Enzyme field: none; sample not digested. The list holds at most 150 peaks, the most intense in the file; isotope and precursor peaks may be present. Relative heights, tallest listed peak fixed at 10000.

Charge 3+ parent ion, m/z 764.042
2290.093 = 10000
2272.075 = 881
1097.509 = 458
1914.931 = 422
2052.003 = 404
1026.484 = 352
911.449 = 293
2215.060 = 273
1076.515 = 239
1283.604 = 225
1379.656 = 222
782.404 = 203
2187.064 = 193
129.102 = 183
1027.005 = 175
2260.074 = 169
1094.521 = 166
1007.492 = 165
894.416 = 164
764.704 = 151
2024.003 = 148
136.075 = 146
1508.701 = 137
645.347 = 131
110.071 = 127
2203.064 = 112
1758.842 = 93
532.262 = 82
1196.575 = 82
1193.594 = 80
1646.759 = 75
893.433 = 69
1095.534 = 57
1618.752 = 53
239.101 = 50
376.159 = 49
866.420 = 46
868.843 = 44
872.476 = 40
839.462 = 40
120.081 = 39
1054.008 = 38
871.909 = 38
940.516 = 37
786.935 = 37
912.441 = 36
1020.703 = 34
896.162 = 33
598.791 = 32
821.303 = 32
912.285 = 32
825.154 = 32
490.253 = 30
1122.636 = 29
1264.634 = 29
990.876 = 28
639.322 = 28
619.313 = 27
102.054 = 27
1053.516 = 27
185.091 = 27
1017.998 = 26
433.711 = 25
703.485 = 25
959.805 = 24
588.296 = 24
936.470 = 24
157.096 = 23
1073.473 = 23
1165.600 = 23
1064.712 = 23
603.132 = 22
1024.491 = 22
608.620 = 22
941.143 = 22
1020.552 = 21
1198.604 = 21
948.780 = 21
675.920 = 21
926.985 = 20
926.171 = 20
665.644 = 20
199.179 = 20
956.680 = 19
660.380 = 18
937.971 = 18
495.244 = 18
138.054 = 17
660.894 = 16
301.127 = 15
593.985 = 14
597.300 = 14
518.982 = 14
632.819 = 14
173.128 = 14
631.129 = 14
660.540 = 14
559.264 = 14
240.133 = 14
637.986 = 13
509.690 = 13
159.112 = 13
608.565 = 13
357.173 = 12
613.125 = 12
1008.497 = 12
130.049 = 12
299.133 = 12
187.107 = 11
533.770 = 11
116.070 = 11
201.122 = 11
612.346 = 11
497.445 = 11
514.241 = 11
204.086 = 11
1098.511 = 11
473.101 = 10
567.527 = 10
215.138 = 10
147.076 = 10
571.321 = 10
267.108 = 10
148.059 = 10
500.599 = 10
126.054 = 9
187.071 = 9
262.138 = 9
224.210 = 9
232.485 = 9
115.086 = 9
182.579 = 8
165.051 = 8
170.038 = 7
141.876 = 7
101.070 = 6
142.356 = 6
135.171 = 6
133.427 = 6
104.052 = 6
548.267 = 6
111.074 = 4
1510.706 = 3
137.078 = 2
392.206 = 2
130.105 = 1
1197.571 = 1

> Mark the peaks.
239.101 [y2 +YG], 376.159 [y3 +H], 532.262 [y4 +R], 645.347 [y5 +L], 782.404 [y6 +H], 911.449 [y7 +E], 1026.484 [y8 +D], 1097.509 [y9 +A], 1196.575 [y10 +V], 598.791 [y10(2+)], 1283.604 [y11 +S], 866.420 [y15(2+)], 1053.516 [y18(2+) +SMR], 2203.064 [y19 +P], 185.091 [b2 +SP], 559.264 [b5 +SMR], 894.416 [b8 +ATY], 1007.492 [b9 +L], 1094.521 [b10 +S], 1193.594 [b11 +V], 597.300 [b11(2+)], 1264.634 [b12 +A], 632.819 [b12(2+)], 1379.656 [b13 +D], 1508.701 [b14 +E], 1758.842 [b16 +HL], 1914.931 [b17 +R], 2052.003 [b18 +H], 2215.060 [b19 +Y], 893.433 [y7-H2O], 357.173 [b7-H2O(2+)], 495.244 [b9-H2O(2+)], 1076.515 [b10-H2O], 588.296 [b11-H2O(2+)], 1017.998 [b18-NH3(2+)], 157.096 [a2], 1165.600 [a11], 2024.003 [a18], 2187.064 [a19], 2290.093 [prec], 102.054 [imm E], 104.052 [imm M], 110.071 [imm H], 136.075 [imm Y], 111.074 [imm H M+1], 137.078 [imm Y M+1], 1008.497 [b9 M+1], 1095.534 [b10 M+1], 1098.511 [y9 M+1], 1197.571 [y10 M+1]

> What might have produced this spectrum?
SPSMRATYLSVADEHLRHYG
Posterior probability: 0.99